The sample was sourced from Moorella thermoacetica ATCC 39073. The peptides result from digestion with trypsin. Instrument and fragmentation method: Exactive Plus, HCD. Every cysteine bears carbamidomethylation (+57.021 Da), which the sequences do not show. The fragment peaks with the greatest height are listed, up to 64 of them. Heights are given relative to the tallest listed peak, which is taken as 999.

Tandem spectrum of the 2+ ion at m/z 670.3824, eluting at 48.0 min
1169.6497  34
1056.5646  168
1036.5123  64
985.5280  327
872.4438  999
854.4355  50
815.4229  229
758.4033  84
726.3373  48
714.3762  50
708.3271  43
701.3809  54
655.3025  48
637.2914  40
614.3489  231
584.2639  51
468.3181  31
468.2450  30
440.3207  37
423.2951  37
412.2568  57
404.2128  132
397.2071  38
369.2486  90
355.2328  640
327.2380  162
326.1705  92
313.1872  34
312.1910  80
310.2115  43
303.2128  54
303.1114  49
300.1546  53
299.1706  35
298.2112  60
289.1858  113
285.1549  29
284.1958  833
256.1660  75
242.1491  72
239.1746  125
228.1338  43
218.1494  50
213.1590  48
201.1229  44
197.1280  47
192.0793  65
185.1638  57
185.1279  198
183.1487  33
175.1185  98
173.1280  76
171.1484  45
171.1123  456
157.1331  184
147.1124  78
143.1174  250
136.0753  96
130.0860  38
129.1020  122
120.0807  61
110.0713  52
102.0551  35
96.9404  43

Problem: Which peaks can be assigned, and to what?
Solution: [(147.1124, "y1+ +K"), (218.1494, "y2+ +A"), (289.1858, "y3+ +A"), (404.2128, "y4+ +D"), (614.3489, "y6+ +PI"), (701.3809, "y7+ +S"), (758.4033, "y8+ +G"), (815.4229, "y9+ +G"), (872.4438, "y10+ +G"), (985.5280, "y11+ +I"), (1056.5646, "y12+ +A"), (1169.6497, "y13+ +L"), (171.1123, "b2+ +AV"), (284.1958, "b3+ +L"), (355.2328, "b4+ +A"), (468.3181, "b5+ +I"), (129.1020, "y1-H2O+"), (130.0860, "y1-NH3+"), (201.1229, "y2-NH3+"), (854.4355, "y10-H2O+"), (143.1174, "a2+"), (327.2380, "a4+"), (440.3207, "a5+"), (157.1331, "int(LA-CO)"), (185.1279, "int(LA)"), (185.1638, "int(VL-CO)"), (213.1590, "int(VL)"), (228.1338, "int(IGG)"), (242.1491, "int(AIG)"), (285.1549, "int(IGGG)"), (298.2112, "int(LAI)"), (299.1706, "int(AIGG)"), (300.1546, "int(IDA)"), (326.1705, "int(PID)"), (397.2071, "int(PIDA)"), (468.2450, "int(PIDAA)")]

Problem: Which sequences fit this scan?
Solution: AVLAIGGGSPIDAAK (confidence 0.99)

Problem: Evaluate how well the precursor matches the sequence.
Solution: Calc. m/z 670.3826, error -0.3 ppm.

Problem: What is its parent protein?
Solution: Iron-containing alcohol dehydrogenase (Moth_1911, Q2RH78), residues 103 to 117; the same sequence is also encoded elsewhere (other genes: 1).

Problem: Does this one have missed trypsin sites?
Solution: None present.

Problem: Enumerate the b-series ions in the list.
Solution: b2, b3, b4 and b5.